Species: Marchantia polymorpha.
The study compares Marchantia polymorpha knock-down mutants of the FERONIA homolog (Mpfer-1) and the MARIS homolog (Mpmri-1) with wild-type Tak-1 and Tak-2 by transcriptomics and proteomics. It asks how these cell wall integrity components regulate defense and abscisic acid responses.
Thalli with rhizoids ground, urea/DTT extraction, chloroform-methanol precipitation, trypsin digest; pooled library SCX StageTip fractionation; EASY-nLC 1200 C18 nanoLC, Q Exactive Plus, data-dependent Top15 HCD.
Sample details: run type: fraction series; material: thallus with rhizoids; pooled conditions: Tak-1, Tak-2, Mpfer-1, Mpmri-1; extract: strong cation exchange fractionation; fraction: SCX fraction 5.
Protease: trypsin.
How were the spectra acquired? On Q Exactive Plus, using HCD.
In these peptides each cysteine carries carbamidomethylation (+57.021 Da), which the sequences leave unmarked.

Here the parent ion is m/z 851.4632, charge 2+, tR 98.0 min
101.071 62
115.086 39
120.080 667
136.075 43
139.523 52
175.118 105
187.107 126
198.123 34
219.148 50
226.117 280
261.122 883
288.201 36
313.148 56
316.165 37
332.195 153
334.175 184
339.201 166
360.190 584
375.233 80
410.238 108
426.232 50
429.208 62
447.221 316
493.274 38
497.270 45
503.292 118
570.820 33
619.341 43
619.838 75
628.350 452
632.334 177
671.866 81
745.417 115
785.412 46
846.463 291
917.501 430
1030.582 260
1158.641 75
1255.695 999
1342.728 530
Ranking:
* [+42.0106]-AFVSPQLATLEQSLR (confidence 0.99)
Chemical formula: C76H124N20O24 | Intensity explained: 97% | Backbone bonds with an ion: 13 of 14 | Precursor neutral mass: 1700.912 Da | Order not shown by the fragments: A1-F2
Peak labels: 175.12 [y1] | 288.20 [y2] | 375.23 [y3] | 503.29 [y4] | 632.33 [y5] | 745.42 [y6] | 846.46 [y7] | 917.50 [y8] | 1030.58 [y9] | 1158.64 [y10] | 1255.70 [y11] | 628.35 [y11++] | 1342.73 [y12] | 671.87 [y12++] | 261.12 [b2] | 360.19 [b3] | 447.22 [b4] | 785.41 [b7] | 570.82 [y10-H2O++] | 619.34 [y11-H2O++] | 619.84 [y11-NH3++] | 429.21 [b4-H2O] | 332.20 [a3] | 187.11 [int VS] | 198.12 [int PQ-CO] | 226.12 [int PQ] | 313.15 [int SPQ] | 316.17 [int FVS-H2O] | 334.18 [int FVS] | 339.20 [int PQL] | 410.24 [int PQLA] | 426.23 [int SPQL] | 101.07 [immonium Q] | 120.08 [immonium F]